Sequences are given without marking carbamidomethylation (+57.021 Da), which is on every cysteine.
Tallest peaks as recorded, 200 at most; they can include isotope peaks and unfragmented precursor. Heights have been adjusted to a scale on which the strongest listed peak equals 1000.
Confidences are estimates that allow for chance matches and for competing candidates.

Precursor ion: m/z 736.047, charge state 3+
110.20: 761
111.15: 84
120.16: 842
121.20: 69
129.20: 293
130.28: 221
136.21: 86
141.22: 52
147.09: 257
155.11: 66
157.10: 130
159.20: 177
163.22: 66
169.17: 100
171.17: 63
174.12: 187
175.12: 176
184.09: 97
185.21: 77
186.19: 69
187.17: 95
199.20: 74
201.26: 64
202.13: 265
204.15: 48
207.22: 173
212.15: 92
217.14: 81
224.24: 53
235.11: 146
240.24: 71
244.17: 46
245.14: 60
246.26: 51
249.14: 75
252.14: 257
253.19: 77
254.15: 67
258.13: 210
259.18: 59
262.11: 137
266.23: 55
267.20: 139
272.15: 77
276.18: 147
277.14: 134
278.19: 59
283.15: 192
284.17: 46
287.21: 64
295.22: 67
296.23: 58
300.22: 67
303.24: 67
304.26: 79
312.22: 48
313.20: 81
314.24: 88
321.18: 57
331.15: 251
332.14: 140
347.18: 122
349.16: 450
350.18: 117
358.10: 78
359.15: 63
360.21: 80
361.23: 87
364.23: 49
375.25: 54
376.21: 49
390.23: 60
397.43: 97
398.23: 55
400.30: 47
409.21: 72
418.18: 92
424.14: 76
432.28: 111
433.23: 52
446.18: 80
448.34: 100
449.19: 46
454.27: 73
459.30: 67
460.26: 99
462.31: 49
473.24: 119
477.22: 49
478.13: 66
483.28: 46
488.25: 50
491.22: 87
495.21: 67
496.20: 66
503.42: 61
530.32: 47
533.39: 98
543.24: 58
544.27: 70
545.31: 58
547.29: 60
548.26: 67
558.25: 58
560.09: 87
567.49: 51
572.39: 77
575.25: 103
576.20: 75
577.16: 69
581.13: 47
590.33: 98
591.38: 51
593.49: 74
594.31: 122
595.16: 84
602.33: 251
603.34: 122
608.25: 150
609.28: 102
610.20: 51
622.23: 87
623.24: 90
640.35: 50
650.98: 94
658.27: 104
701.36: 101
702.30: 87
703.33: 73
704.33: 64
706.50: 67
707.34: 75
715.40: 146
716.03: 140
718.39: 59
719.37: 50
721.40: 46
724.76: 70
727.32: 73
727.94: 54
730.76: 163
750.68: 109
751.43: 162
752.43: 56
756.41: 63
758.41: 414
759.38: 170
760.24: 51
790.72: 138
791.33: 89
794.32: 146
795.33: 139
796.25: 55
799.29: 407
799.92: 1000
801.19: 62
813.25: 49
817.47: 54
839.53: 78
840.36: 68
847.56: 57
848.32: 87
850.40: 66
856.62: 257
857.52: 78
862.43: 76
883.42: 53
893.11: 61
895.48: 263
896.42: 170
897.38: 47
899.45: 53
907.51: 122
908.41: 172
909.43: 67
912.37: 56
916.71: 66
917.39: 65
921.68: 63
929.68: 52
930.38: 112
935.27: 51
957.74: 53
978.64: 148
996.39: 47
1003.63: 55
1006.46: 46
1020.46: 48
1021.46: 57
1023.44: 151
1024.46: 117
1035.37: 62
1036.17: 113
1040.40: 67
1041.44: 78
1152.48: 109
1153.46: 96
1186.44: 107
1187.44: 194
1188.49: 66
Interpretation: HNGDALWLIPNRDELSVEK 0.98
Mods: none | Theoretical neutral mass: 2205.1178 Da | Bonds covered: 12 of 18 | Protein match: Uncharacterized protein (SPN3US_0181, G5DES4) | Residues: 107-125 | Organism: Salmonella phage | Order taken from the database: H1-N2, G3-D4, P10-E14
Ions assigned:
| m/z | ion |
|---|---|
| 147.09 | y1+ |
| 276.18 | y2+ |
| 375.25 | y3+ |
| 462.31 | y4+ |
| 575.25 | y5+ |
| 799.92 | y13++ |
| 856.62 | y14++ |
| 252.14 | b2+ |
| 424.14 | b4+ |
| 495.21 | b5+ |
| 608.25 | b6+ |
| 794.32 | b7+ |
| 907.51 | b8+ |
| 1020.46 | b9+ |
| 258.13 | y2-H2O+ |
| 235.11 | b2-NH3+ |
| 590.33 | b6-H2O+ |
| 110.20 | H immonium |
| 159.20 | W immonium |
| 591.38 | b6-H2O+ M+1 |

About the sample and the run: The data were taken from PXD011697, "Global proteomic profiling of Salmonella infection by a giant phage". The sample was taken from Salmonella phage SPN3US. Sample details: material: cells; medium: M9CA medium with glucose. Protease used: trypsin. The experiment used Orbitrap Fusion Lumos as its mass spectrometer. Fragments were measured at unit resolution, so match them within 0.5 m/z.